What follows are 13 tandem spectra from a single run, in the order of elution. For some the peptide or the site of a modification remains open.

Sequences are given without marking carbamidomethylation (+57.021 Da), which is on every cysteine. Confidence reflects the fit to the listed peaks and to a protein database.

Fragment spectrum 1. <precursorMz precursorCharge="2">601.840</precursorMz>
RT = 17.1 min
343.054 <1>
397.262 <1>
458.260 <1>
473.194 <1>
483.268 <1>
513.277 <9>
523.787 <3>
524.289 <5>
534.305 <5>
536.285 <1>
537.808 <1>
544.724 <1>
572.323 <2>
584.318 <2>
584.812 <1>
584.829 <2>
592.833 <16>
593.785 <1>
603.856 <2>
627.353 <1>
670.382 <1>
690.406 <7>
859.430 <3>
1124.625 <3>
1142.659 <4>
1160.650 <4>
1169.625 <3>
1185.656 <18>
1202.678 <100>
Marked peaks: 534.31 = y4, 690.41 = y5, 537.81 = y8^2+, 513.28 = b4, 592.83 = precursor-H2O^2+, 1202.68 = precursor
Plausible peptides:
1. QRLDRPYVR	0.90

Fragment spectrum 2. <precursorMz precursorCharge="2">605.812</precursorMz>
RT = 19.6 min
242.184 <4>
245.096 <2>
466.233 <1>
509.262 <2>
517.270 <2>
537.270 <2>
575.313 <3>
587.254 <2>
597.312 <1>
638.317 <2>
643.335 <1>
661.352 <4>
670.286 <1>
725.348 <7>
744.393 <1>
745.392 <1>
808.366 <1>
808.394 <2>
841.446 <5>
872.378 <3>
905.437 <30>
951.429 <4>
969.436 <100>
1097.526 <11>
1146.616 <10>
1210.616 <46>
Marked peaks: 466.23 = y4, 537.27 = y5, 638.32 = y6, 725.35 = y7, 872.38 = y8, 969.44 = y9, 1097.53 = y10, 242.18 = b2, 745.39 = b7, 661.35 = y7-CH4SO, 905.44 = y9-CH4SO, 951.43 = y9-H2O, 1210.62 = precursor, 245.10 = int(PM[Oxidation])
Plausible peptides:
1. IKPM[Oxidation]STATM[Oxidation]AK	0.99

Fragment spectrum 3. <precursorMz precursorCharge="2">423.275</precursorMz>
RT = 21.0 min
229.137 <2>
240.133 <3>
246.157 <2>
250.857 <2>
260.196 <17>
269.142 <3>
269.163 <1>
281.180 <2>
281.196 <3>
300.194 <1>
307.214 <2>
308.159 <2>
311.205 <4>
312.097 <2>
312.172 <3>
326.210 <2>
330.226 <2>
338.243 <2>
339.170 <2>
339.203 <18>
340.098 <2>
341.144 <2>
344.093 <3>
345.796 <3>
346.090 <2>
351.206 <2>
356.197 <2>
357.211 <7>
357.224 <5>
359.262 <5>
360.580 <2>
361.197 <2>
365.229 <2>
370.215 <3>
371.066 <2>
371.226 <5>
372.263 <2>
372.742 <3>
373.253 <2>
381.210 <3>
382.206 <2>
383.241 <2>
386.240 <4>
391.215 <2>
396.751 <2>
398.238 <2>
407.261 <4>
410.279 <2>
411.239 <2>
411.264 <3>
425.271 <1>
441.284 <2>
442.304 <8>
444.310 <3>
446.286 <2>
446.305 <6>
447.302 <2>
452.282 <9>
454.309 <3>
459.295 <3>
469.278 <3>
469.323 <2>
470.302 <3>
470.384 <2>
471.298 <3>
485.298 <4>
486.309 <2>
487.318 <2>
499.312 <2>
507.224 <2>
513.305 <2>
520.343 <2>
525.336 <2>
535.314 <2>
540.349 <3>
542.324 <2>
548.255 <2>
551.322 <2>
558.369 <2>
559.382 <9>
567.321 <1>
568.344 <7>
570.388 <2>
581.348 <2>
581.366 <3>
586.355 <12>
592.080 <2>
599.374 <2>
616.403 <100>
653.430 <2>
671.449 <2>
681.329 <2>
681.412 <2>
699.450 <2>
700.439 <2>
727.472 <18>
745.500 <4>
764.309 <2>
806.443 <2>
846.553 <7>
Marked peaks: 260.20 = y2, 359.26 = y3, 446.31 = y4, 559.38 = y5, 616.40 = y6, 586.36 = b6, 699.45 = b7, 599.37 = y6-NH3, 300.19 = y6-NH3^2+, 727.47 = y7-NH3, 269.16 = b3-H2O, 469.28 = b5-H2O, 568.34 = b6-H2O, 671.45 = a7, 357.21 = int(GLSV), 386.24 = int(KGLS)
Plausible peptides:
1. TKGLSVLK	0.99

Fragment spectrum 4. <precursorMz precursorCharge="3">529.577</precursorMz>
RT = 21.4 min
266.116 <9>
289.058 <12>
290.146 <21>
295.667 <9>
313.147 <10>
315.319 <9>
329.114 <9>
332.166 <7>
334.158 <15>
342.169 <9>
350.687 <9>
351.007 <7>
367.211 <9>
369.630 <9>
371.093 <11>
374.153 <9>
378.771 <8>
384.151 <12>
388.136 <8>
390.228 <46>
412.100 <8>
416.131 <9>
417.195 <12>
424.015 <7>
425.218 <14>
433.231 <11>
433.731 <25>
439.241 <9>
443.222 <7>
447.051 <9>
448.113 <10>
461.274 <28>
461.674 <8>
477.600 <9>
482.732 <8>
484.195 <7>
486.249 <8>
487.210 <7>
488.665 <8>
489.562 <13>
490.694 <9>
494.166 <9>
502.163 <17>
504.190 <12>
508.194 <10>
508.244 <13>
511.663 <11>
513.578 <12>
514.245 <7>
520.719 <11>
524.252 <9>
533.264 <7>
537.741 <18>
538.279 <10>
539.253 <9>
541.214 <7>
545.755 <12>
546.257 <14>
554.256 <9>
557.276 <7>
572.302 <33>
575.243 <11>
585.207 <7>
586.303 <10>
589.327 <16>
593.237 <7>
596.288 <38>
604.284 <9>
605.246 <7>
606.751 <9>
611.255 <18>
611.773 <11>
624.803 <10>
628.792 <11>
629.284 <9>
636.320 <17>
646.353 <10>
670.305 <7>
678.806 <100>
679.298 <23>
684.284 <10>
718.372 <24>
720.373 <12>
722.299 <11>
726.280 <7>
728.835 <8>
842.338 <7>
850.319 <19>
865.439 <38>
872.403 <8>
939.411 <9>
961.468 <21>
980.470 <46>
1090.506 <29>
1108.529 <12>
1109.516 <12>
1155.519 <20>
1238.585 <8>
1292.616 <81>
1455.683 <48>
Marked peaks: 390.23 = y3, 461.27 = y4, 589.33 = y5, 718.37 = y6, 865.44 = y7, 433.23 = y7^2+, 980.47 = y8, 1108.53 = y9, 678.81 = y11^2+, 1455.68 = y12, 332.17 = b3, 722.30 = b6, 572.30 = y5-NH3, 350.69 = y6-H2O^2+, 1090.51 = y9-H2O, 545.76 = y9-H2O^2+, 546.26 = y9-NH3^2+, 1292.62 = y11-CH4SO, 670.31 = y11-NH3^2+, 508.24 = precursor-CH4SO^3+, 443.22 = int(QAKD)
Plausible peptides:
1. MVTM[Oxidation]QDFEQAKDK	0.99

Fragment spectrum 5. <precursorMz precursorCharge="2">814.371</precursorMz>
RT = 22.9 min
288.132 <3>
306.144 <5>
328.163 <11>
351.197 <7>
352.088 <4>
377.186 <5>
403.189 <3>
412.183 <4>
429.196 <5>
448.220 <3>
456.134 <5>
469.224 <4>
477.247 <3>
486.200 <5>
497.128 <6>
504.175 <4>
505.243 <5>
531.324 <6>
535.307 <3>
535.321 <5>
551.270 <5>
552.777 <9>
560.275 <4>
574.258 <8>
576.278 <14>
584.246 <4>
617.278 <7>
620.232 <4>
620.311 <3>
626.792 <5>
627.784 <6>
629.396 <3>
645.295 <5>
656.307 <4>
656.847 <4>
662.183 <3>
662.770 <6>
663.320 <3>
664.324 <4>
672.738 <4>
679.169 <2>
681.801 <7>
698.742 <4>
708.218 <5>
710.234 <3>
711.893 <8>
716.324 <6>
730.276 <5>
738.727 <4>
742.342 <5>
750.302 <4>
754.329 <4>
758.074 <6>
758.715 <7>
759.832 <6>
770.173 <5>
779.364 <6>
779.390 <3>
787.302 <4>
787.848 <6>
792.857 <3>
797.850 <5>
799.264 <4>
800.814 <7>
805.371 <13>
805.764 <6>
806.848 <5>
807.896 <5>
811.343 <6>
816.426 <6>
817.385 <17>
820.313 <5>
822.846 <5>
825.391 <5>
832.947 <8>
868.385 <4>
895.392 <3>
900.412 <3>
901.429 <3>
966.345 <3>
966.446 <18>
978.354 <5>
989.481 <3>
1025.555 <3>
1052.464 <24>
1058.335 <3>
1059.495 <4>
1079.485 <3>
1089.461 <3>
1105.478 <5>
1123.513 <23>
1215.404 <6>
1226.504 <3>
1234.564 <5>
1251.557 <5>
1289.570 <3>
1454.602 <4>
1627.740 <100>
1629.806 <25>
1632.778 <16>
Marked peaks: 779.36 = y6, 1052.46 = y9, 1123.51 = y10, 1251.56 = y11, 306.14 = b3, 377.19 = b4, 505.24 = b5, 576.28 = b6, 663.32 = b7, 1226.50 = b12, 1105.48 = y10-H2O, 617.28 = y11-H2O^2+, 681.80 = y13-NH3^2+, 288.13 = b3-H2O, 645.30 = b7-H2O, 716.32 = b8-H2O, 477.25 = a5, 805.37 = precursor-H2O^2+, 1627.74 = precursor, 328.16 = int(GAQA)
Plausible peptides:
1. FTGAQASADM[Oxidation]TENLR	0.99

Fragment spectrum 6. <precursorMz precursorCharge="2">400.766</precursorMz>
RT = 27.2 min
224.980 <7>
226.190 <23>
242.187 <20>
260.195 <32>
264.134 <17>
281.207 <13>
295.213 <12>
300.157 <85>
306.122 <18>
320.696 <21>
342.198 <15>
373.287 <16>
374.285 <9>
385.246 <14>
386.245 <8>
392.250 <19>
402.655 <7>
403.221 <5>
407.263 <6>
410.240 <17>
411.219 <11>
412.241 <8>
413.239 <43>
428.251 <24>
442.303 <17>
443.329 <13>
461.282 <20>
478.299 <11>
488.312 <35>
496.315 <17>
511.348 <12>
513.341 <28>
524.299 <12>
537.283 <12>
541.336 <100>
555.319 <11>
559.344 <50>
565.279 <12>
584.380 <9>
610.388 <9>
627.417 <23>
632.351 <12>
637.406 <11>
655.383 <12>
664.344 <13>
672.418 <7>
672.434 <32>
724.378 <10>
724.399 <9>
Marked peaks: 260.20 = y2, 373.29 = y3, 488.31 = y4, 559.34 = y5, 672.43 = y6, 242.19 = b2, 428.25 = b4, 541.34 = b5, 295.21 = b3-H2O, 410.24 = b4-H2O, 411.22 = b4-NH3, 524.30 = b5-NH3, 513.34 = a5, 392.25 = precursor-NH3^2+, 300.16 = int(LAD), 413.24 = int(LADI)
Plausible peptides:
1. KLADILK	0.50
2. KIADILK	0.50
Leucine and isoleucine cannot be told apart here.

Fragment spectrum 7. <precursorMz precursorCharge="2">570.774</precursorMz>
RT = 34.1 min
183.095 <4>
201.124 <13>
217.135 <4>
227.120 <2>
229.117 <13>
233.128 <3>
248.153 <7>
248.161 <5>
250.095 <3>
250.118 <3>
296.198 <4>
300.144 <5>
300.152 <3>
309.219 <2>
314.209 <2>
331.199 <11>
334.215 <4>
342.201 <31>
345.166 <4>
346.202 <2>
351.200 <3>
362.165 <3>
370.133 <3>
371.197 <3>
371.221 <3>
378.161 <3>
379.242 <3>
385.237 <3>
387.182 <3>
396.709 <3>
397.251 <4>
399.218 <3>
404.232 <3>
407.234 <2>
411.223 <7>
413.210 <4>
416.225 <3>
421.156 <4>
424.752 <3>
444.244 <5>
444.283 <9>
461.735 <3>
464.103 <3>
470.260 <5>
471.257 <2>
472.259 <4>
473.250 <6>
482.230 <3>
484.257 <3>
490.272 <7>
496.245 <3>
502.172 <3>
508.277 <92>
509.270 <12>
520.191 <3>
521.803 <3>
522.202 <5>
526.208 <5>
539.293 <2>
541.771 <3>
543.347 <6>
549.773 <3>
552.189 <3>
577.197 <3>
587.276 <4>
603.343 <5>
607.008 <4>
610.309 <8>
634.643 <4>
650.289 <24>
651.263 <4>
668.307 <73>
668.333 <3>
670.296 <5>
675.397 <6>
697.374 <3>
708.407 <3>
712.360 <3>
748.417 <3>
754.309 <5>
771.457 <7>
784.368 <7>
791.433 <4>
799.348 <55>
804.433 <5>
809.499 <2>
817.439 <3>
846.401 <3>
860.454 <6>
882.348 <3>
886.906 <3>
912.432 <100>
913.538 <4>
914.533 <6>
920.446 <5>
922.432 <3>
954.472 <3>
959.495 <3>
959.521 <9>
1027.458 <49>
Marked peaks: 799.35 = y7, 912.43 = y8, 229.12 = b2, 342.20 = b3, 411.22 = b4-H2O, 201.12 = a2, 314.21 = a3
Plausible peptides:
1. DLLSSADYEK	0.60

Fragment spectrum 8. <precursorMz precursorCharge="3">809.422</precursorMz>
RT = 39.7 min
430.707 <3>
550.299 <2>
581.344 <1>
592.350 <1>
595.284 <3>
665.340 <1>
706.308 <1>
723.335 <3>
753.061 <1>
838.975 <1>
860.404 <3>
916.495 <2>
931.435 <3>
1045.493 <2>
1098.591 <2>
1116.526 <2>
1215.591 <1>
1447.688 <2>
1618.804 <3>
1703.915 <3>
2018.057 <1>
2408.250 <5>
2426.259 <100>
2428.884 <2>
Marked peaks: 595.28 = y5, 723.34 = y6, 860.40 = y7, 430.71 = y7^2+, 931.44 = y8, 1045.49 = y9, 1116.53 = y10, 1215.59 = y11, 1098.59 = b10, 1703.92 = b16, 916.50 = b17^2+, 2018.06 = b19, 706.31 = y6-NH3, 2426.26 = precursor
Plausible peptides:
1. GLAFELRPVDLVANAHQGEAYR	0.90

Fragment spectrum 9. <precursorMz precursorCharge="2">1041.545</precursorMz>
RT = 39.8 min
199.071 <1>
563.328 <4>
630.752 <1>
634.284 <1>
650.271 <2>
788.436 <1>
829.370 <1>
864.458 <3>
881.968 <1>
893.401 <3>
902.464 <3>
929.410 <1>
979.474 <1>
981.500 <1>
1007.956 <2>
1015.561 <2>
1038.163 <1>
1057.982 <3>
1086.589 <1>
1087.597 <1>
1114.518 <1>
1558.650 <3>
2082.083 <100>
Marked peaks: 563.33 = y5, 864.46 = y8, 979.47 = y9, 881.97 = y16^2+, 650.27 = b6, 1086.59 = b10-NH3, 2082.08 = precursor, 1087.60 = b10-NH3 13C
Plausible peptides:
1. GVYSQDVILKDSVDIGAFR	0.90

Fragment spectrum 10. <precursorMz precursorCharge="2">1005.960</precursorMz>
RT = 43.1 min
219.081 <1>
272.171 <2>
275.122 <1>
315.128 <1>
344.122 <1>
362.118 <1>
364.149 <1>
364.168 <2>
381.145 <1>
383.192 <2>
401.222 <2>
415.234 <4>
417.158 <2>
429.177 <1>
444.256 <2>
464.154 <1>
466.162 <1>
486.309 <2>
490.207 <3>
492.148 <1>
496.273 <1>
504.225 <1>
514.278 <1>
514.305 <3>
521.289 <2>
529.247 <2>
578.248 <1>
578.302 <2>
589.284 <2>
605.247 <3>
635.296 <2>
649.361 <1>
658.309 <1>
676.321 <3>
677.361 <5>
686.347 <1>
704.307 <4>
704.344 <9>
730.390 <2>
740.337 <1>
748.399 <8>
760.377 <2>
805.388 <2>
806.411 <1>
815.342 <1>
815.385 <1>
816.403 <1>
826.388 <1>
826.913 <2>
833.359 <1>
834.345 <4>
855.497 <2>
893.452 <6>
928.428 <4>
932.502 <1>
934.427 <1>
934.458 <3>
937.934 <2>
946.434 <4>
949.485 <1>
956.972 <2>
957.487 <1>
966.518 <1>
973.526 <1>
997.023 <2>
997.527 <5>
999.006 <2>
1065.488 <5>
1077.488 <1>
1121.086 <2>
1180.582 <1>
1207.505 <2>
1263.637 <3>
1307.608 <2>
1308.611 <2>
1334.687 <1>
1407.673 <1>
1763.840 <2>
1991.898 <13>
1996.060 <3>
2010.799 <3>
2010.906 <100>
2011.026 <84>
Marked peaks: 364.17 = y3, 704.34 = y6, 805.39 = y7, 934.43 = y8, 1065.49 = y9, 1307.61 = y11, 760.38 = y13^2+, 605.25 = b6, 704.31 = b7, 833.36 = b8, 946.43 = b9, 1077.49 = b10, 928.43 = b17^2+, 275.12 = y2-H2O, 589.28 = y5-H2O, 686.35 = y6-H2O, 815.34 = b8-H2O, 815.39 = b15-H2O^2+, 219.08 = a2, 2010.91 = precursor, 1308.61 = y11 13C
Plausible peptides:
1. DMGGMLVELMETPKDAHH	0.90
Probably co-isolated: VPFGLYAEQLSGSAFTAPR, 2+, precursor 1006.02. Ions: 272.17 = y2, 444.26 = y4, 677.36 = b6, 748.40 = b7, 806.41 = y8, 1263.64 = y12

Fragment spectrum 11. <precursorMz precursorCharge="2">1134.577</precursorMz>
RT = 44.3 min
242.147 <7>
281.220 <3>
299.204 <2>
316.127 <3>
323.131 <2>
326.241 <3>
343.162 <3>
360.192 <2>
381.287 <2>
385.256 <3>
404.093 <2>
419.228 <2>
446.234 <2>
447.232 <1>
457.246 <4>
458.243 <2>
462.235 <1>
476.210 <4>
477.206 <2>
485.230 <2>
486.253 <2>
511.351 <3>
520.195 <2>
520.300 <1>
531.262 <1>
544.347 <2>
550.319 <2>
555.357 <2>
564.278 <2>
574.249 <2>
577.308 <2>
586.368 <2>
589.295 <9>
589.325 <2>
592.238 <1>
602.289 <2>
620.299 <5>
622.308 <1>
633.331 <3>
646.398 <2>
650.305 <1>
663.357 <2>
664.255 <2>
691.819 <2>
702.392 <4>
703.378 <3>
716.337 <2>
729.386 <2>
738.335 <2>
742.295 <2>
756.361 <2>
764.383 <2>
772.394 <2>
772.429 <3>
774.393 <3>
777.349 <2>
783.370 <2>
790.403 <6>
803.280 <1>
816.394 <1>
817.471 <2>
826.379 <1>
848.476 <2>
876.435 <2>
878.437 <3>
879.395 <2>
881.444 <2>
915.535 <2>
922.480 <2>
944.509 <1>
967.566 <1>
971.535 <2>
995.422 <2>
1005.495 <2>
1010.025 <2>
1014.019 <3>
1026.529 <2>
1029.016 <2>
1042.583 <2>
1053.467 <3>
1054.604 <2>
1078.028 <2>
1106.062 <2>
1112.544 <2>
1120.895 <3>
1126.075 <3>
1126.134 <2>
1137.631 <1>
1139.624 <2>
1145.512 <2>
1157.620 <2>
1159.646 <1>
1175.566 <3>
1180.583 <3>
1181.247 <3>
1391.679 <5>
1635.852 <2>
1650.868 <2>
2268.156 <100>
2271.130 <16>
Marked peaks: 476.21 = y4, 589.30 = y5, 702.39 = y6, 971.54 = y9, 1042.58 = y10, 1157.62 = y11, 1014.02 = y19^2+, 1078.03 = y20^2+, 242.15 = b2, 457.25 = b4, 620.30 = b5, 790.40 = b7, 1139.62 = y11-H2O, 1005.50 = y19-NH3^2+, 602.29 = b5-H2O, 772.39 = b7-H2O, 1126.08 = precursor-NH3^2+, 2268.16 = precursor
Plausible peptides:
1. LQSQYGLSAYDAGVLIIDADR	0.99

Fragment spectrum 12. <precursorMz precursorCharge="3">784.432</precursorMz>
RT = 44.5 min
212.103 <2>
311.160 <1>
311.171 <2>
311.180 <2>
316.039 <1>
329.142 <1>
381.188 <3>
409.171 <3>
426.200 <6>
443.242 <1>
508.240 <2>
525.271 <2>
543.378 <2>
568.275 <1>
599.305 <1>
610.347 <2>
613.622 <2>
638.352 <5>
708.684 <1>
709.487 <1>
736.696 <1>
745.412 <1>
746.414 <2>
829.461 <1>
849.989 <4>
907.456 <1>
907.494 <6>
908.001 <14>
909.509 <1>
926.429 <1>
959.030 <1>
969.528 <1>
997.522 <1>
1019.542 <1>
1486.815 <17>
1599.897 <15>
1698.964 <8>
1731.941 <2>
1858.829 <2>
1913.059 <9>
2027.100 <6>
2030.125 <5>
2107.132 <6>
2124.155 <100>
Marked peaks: 543.38 = y4, 1486.82 = y13, 1599.90 = y14, 1698.96 = y15, 849.99 = y15^2+, 907.49 = y16^2+, 1913.06 = y17, 2027.10 = y18, 2124.16 = y19, 746.41 = y20^3+, 2107.13 = y19-NH3, 212.10 = int(PN), 311.17 = int(PNV), 426.20 = int(PNVD), 525.27 = int(PNVDV), 638.35 = int(PNVDVL)
Plausible peptides:
1. NIPNVDVLPNAGLNVYDVLRR	0.90

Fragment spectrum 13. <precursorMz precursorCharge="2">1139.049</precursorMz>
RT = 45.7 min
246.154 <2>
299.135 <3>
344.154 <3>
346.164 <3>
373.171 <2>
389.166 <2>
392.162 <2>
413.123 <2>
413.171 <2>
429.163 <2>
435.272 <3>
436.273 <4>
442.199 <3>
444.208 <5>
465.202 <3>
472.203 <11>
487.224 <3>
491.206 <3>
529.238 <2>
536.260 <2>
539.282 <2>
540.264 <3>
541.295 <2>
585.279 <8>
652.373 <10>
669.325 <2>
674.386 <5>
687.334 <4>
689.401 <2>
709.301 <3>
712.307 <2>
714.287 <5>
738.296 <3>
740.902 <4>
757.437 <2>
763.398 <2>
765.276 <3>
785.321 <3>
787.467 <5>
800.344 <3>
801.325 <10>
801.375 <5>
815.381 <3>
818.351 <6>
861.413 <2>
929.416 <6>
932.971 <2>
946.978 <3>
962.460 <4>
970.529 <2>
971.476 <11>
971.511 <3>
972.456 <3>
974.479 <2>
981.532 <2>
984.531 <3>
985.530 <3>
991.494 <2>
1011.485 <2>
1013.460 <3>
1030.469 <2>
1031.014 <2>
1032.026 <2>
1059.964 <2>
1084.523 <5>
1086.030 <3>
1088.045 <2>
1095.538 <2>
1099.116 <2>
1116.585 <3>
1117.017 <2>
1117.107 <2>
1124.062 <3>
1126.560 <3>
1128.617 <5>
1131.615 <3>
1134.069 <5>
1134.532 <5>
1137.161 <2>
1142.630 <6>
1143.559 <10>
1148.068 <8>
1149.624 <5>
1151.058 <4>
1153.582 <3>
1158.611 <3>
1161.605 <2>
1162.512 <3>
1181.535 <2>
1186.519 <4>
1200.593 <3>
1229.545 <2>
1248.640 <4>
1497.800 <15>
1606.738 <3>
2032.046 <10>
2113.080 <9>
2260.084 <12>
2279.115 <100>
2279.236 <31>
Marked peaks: 435.27 = y3, 971.48 = y8, 1134.53 = y9, 472.20 = b5, 585.28 = b6, 801.38 = b8, 929.42 = b9, 1030.47 = b10, 1143.56 = b11, 1013.46 = b10-NH3, 444.21 = a5
Plausible peptides:
1. AGDEVITDQTLYGCTFAFLR	0.90

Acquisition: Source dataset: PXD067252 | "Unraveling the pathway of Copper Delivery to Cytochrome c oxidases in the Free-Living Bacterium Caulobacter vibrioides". Taxon: Caulobacter vibrioides NA1000. The sample: strain: NA1000; material: whole cells. Digestion of the proteins employed trypsin. Instrument for these spectra: timsTOF Pro.